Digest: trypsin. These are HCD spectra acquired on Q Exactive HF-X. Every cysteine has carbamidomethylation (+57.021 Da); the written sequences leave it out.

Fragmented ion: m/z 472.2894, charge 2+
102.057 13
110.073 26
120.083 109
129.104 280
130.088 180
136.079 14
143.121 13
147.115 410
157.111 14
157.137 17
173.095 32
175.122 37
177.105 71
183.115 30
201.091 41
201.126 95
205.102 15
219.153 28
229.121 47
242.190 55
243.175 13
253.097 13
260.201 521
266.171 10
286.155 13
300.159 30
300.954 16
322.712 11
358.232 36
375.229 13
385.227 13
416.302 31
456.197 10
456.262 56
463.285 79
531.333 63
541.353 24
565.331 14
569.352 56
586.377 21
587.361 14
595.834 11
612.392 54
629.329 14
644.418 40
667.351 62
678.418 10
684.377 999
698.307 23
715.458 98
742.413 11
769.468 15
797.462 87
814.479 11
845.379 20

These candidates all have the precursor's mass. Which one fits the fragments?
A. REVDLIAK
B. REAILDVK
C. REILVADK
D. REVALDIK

Best fit: D
Match counts for b and y ions: 4 for A, 3 for B, 3 for C and 9 for D.

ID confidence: almost certain
Labelled peaks:
mz,ion
684.377,b6
260.201,y2
147.115,y1
129.104,y1-H2O
130.088,y1-NH3
201.126,int. EV-CO
797.462,b7
463.285,parent-H2O++
667.351,b6-NH3
456.262,b4
569.352,b5
242.190,y2-H2O
229.121,int. EV
300.159,int. EVA
541.353,a5
769.468,a7
286.155,b2
385.227,b3
375.229,y3
243.175,y2-NH3
102.057,immonium E